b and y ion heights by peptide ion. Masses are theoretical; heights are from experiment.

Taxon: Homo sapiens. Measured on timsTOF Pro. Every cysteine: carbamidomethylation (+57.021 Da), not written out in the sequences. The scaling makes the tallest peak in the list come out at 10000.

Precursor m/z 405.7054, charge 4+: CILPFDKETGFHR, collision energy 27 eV
274.122;6206 b2+
312.178;4629 y2+
437.728;8887 b7++
437.730;4629 y7++
459.246;2407 y3+
484.259;3704 b4+
495.244;4260 y8++
516.268;7222 y4+
568.778;3147 y9++
617.304;5557 y10++
617.315;5000 y5+
746.354;5000 b6+
746.358;8706 y6+
874.449;3518 b7+
874.453;10000 y7+
989.480;3704 y8+
1136.548;4075 y9+

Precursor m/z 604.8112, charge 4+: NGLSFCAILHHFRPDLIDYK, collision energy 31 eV
285.156;4624 b3+
310.176;5269 y2+
372.188;7417 b4+
425.203;5698 y3+
510.280;8818 y8++
538.287;6450 y4+
557.279;2688 b10++
583.814;7529 y9++
625.809;4839 b11++
651.371;3333 y5+
652.343;10000 y10++
679.287;2366 b6+
720.873;2688 y11++
750.324;5483 b7+
766.398;7310 y6+
777.393;8389 b13++
777.415;3655 y12++
863.408;3010 b8+
863.451;3765 y7+
869.475;3872 y14++
883.433;1183 b15++
949.491;4517 y15++
1019.552;5161 y8+
1066.541;7417 y17++
1303.679;5376 y10+

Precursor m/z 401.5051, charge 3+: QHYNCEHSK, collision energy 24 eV
272.119;5581 b4++
371.204;2441 y3+
429.188;4883 b3+
469.195;10000 y7++
500.246;4534 y4+
528.701;6626 b8++
537.725;2441 y8++
543.231;4070 b4+
660.277;6743 y5+
774.320;4419 y6+
832.304;7559 b6+
937.383;2559 y7+

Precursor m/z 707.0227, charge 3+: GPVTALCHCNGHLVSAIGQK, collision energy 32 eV
332.193;3936 y3+
355.198;2446 b4+
426.235;4575 b5+
445.277;6597 y4+
476.782;5957 y9++
505.293;4468 y10++
516.314;2554 y5+
539.319;2979 b6+
562.315;7339 y11++
603.346;8296 y6+
642.330;4680 y12++
652.785;2554 b12++
699.349;7129 b7+
702.414;2979 y7+
709.327;6064 b13++
710.859;10000 y13++
790.875;7764 y14++
815.499;4680 y8+
836.408;2554 b8+
847.417;4575 y15++
882.935;4680 y16++
894.438;3723 b17++
933.459;2766 y17++
982.993;1170 y18++
986.978;6807 b19++
1167.503;2234 b11+

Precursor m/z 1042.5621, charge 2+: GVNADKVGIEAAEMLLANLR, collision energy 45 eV
271.140;5884 b3+
288.203;5146 y2+
342.177;5000 b4+
402.246;3970 y3+
457.204;10000 b5+
473.283;8823 y4+
585.299;8530 b6+
586.367;3530 y5+
684.367;8384 b7+
699.451;4265 y6+
741.389;8237 b8+
854.473;7793 b9+
959.534;7354 y8+
983.516;7354 b10+
1030.571;4412 y9+
1054.553;3677 b11+
1400.757;9414 y13+

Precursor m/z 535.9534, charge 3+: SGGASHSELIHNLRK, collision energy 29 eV
202.082;1451 b3+
273.119;5098 b4+
303.214;2705 y2+
334.204;4509 y5++
360.151;1098 b5+
390.746;3530 y6++
416.298;1412 y3+
447.288;3843 y7++
470.230;1530 b10++
497.210;2157 b6+
511.809;1333 y8++
530.341;10000 y4+
538.760;1098 b11++
555.325;2981 y9++
584.242;3960 b7+
623.854;9883 y10++
667.370;5254 y11++
667.400;7803 y5+
702.889;1843 y12++
713.285;3059 b8+
731.400;1921 y13++
759.910;1843 y14++
780.484;3372 y6+
826.369;2783 b9+
893.568;392 y7+
939.453;941 b10+
1022.611;902 y8+
1109.643;2000 y9+

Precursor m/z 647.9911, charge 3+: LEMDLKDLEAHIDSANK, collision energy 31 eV
243.134;6094 b2+
261.156;1458 y2+
374.174;3047 b3+
392.701;7217 y7++
419.225;2185 y4+
423.207;4041 b7++
428.220;662 y8++
479.749;2915 b8++
489.201;6953 b4+
492.741;3708 y9++
534.252;8408 y5+
549.283;2649 y10++
579.789;3376 b10++
602.285;2981 b5+
606.796;6621 y11++
647.336;3445 y6+
648.319;10000 b11++
670.844;4702 y12++
704.861;6025 b12++
727.386;9141 y13++
762.374;4238 b13++
784.395;2781 y7+
784.899;3376 y14++
805.890;4636 b14++
841.409;3708 b15++
845.407;2715 b7+
850.420;4834 y15++
855.432;1523 y8+
898.430;8740 b16++
914.941;4966 y16++
958.491;662 b8+
984.474;1920 y9+
1087.534;1788 b9+
1097.559;2252 y10+
1158.571;2053 b10+
1212.585;3643 y11+

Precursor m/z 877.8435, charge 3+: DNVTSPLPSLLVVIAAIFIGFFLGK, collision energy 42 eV
230.077;10000 b2+
317.218;1859 y3+
329.146;7627 b3+
430.193;7113 b4+
464.287;4552 y4+
517.225;3652 b5+
592.347;2307 y11++
611.355;5254 y5+
614.278;1474 b6+
648.889;3013 y12++
668.377;2948 y6+
698.424;769 y13++
727.362;2627 b7+
781.461;4614 y7+
928.529;4423 y8+
953.084;3589 y18++
1024.531;2884 b10+
1041.613;5959 y9+
1058.153;962 y20++
1112.650;4871 y10+
1137.615;2436 b11+
1152.193;2114 y22++
1183.687;2307 y11+
1236.683;2691 b12+
1296.771;705 y12+
1335.752;641 b13+
1395.840;3013 y13+